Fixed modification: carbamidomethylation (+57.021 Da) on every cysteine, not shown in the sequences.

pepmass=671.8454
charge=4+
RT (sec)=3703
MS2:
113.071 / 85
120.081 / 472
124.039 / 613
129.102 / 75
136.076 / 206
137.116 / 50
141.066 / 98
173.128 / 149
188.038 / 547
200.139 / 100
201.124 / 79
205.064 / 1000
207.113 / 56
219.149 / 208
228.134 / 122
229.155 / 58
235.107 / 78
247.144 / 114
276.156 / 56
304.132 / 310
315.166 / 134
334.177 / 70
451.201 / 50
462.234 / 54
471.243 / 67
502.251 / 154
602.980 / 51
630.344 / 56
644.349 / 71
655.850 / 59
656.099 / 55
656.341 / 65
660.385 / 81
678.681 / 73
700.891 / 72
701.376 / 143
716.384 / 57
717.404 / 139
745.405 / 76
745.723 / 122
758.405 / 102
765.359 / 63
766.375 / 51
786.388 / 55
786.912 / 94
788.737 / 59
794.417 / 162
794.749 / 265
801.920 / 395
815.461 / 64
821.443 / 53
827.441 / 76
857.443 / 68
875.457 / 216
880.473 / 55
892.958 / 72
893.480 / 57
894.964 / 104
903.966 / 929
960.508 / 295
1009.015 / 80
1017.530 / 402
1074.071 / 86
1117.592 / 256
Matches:
  GM(ox)VFSINLGFSDLTNKEGKKPEEK | very strong
Modifications: oxidation on M2
Error: -0.1 ppm
Protein match: FACT complex subunit SPT16 (SUPT16H, Q9Y5B9)
Protein positions: 374-397
Peak identities: 120.081 (imm(F)), 129.102 (y1-H2O), 141.066 (b2-CH4SO), 173.128 (SI-CO internal), 200.139 (IN-CO internal), 201.124 (SI internal), 205.064 (b2), 207.113 (FS-CO internal), 219.149 (VF-CO internal), 228.134 (IN internal), 235.107 (FS internal), 247.144 (VF internal), 276.156 (y2), 304.132 (b3), 315.166 (SIN internal), 334.177 (VFS internal), 451.201 (b4), 462.234 (FSIN internal), 502.251 (y4), 602.980 (y16+++), 630.344 (y5), 644.349 (y11++), 655.850 (precursor-CH4SO++++), 656.099 (precursor-CH4SO++++ 13C), 700.891 (y12++), 716.384 (y19+++), 758.405 (y13++), 765.359 (b7), 794.417 (y21+++), 794.749 (y21+++ 13C), 801.920 (y14++), 815.461 (y7), 827.441 (y22+++), 875.457 (y15++), 894.964 (y16-H2O++), 903.966 (y16++), 960.508 (y17++), 1009.015 (y18-NH3++), 1017.530 (y18++), 1074.071 (y19++), 1117.592 (y20++)

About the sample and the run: Organism of origin: Homo sapiens. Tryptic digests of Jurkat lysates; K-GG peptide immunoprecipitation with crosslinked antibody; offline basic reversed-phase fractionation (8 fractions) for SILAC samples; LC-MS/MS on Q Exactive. Conditions of this sample: strain: Jurkat; extract: K-GG peptide immunoprecipitation; method: SILAC triple labelling (light/medium/heavy), basic reversed-phase fractionation; fraction: basic reversed-phase fraction 8. Proteins were proteolysed with trypsin. Fragmentation = HCD.